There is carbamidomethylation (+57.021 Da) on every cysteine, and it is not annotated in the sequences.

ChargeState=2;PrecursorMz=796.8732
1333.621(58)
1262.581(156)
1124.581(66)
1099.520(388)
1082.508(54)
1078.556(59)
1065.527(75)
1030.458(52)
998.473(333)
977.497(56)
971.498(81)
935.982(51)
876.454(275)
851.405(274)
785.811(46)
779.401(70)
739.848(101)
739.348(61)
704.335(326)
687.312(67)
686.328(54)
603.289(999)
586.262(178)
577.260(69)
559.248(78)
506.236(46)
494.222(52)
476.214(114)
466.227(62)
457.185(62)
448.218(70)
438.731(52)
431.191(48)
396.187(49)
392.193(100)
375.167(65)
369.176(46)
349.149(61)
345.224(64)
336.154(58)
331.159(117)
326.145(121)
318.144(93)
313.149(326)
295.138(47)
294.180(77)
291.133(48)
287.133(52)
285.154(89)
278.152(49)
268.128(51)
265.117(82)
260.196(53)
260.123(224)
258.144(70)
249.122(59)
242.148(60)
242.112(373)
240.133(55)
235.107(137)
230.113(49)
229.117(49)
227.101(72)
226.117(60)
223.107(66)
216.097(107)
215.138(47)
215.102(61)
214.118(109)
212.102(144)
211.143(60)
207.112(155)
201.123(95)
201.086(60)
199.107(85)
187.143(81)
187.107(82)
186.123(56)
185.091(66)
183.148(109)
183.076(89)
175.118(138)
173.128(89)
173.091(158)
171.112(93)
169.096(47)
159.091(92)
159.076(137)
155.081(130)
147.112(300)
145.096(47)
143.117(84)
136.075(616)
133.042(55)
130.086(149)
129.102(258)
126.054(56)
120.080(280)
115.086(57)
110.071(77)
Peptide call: TGTAYTFFTPNNMK
Reliability: 0.99
PTMs: none | Share of listed intensity explained: 66% | Bonds covered: 12 of 13 | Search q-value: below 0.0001 | Protein's organism: Sparus aurata | Residues the ladder does not order: T1-G2
Annotated peaks: 120.080 Imm-F, 129.102 y1-H2O, 130.086 y1-NH3, 136.075 Imm-Y, 145.096 int(TA-CO), 147.112 y1, 155.081 int(TA-H2O), 159.076 b2, 171.112 int(TP-CO), 173.091 int(TA), 199.107 int(TP), 207.112 int(AY-CO), 212.102 int(PN), 230.113 int(GTA), 235.107 int(AY), 242.112 b3-H2O, 249.122 int(TF), 260.123 b3, 265.117 int(YT), 278.152 y2, 313.149 b4-H2O, 318.144 int(TAY-H2O), 326.145 int(PNN), 331.159 b4, 336.154 int(TAY), 375.167 y3-NH3, 392.193 y3, 396.187 int(TFF), 457.185 int(PNNM), 466.227 a5, 476.214 b5-H2O, 494.222 b5, 506.236 y4, 577.260 b6-H2O, 586.262 y5-NH3, 603.289 y5, 686.328 y6-H2O, 687.312 y6-NH3, 704.335 y6, 851.405 y7, 998.473 y8, 1099.520 y9, 1262.581 y10, 1333.621 y11

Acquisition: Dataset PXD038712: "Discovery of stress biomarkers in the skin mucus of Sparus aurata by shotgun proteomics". Derived from Sparus aurata. Conditions of this sample: material: skin mucus; treatment: hypoxia. Protein cleavage by trypsin. Which instrument? Q Exactive.